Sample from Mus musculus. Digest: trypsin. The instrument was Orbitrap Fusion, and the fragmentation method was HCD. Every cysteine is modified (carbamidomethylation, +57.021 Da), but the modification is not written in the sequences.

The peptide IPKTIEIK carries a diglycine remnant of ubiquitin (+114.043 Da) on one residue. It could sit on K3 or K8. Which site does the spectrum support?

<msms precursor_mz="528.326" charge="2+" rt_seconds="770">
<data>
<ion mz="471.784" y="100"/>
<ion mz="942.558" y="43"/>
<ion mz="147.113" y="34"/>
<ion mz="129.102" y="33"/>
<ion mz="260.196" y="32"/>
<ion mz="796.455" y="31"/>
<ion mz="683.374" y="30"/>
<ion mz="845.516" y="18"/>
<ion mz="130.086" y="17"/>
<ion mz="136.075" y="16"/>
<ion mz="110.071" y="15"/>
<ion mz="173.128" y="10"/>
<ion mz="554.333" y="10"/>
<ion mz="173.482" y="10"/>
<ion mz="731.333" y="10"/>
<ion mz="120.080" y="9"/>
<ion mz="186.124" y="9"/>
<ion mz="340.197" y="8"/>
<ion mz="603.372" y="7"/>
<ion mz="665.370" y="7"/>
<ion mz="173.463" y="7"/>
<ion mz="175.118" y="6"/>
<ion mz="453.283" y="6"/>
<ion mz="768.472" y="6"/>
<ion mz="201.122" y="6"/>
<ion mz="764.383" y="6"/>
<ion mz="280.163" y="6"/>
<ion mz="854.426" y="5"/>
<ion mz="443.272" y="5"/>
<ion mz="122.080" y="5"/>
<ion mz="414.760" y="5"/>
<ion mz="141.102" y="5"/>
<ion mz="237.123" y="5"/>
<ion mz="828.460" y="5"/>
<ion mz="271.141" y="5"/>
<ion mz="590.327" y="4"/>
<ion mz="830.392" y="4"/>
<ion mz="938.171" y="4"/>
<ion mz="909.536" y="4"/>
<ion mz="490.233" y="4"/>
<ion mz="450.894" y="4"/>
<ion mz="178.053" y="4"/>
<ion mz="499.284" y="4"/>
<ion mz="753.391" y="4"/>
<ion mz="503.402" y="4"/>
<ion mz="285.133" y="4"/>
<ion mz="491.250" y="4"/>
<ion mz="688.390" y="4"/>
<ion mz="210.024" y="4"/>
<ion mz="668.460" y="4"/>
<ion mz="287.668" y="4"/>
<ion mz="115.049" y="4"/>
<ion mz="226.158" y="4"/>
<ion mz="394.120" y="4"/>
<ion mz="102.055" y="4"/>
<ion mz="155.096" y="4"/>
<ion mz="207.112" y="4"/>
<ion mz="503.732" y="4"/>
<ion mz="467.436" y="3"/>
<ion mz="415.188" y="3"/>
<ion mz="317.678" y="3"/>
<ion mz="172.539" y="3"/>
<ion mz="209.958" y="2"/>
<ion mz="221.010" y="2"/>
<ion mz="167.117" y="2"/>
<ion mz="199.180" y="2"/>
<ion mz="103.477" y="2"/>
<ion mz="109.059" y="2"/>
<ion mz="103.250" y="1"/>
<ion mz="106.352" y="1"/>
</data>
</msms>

With the modification on K3 there is a fit to y1+ at 147.113, y2+ at 260.196 and b6+ at 796.455; with it on K8 there is not. The answer is K3, corresponding to IPK[GG]TIEIK.

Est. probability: 0.99
Matched peaks:
m/z 102.055: Imm-E
m/z 129.102: y1-H2O+
m/z 130.086: y1-NH3+
m/z 147.113: y1+
m/z 260.196: y2+
m/z 340.197: internal PK[GG]
m/z 453.283: b3+
m/z 471.784: y7++
m/z 554.333: b4+
m/z 603.372: y5+
m/z 683.374: internal PK[GG]TIE
m/z 796.455: b6+
m/z 845.516: y6+
m/z 909.536: b7+
m/z 942.558: y7+